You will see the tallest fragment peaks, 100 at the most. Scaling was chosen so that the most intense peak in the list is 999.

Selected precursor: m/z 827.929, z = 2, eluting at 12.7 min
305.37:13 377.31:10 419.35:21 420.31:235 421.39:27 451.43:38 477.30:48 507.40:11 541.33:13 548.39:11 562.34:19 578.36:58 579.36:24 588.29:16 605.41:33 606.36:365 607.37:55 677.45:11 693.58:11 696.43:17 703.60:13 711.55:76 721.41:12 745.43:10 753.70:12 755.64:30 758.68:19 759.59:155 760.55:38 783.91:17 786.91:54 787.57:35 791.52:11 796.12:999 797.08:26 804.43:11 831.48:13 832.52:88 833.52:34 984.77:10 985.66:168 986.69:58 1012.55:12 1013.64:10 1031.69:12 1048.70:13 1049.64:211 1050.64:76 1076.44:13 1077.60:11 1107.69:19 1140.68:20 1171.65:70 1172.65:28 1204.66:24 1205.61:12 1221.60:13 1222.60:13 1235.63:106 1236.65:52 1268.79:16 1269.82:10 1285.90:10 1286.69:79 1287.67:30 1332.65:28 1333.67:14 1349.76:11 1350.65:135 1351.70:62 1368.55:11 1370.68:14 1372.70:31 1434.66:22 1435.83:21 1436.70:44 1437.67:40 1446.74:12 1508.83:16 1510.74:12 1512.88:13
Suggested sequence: [iTRAQ8plex]-DGEPEPM[Oxidation]QK[iTRAQ8plex]
Match confidence: 0.99
Mods: an iTRAQ 8-plex tag on the N-terminus, oxidation on M7 and an iTRAQ 8-plex tag on K9; Formula: C56[13C]14H115N17[15N]2O24S; Bonds covered: 5 of 8; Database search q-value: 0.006; Measured neutral mass: 1653.843 Da
Ion assignments: {"b1": 420.31, "b1 13C": 421.39, "y1": 451.43, "b2": 477.30, "a3": 578.36, "b3": 606.36, "b3 13C": 607.37, "b5": 832.52, "b5 13C": 833.52, "y6": 1049.64, "y6 13C": 1050.64, "b8": 1204.66, "b8 13C": 1205.61, "y8": 1235.63, "y8 13C": 1236.65}

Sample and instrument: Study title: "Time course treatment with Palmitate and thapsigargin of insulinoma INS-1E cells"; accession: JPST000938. organism=Rattus rattus. Sample conditions: material: INS-1E insulinoma cells; strain: INS-1E. Digestion protease: trypsin. MS instrument: LTQ Orbitrap Velos | fragmentation: CID. Expect fragment mass errors of up to 0.5 m/z.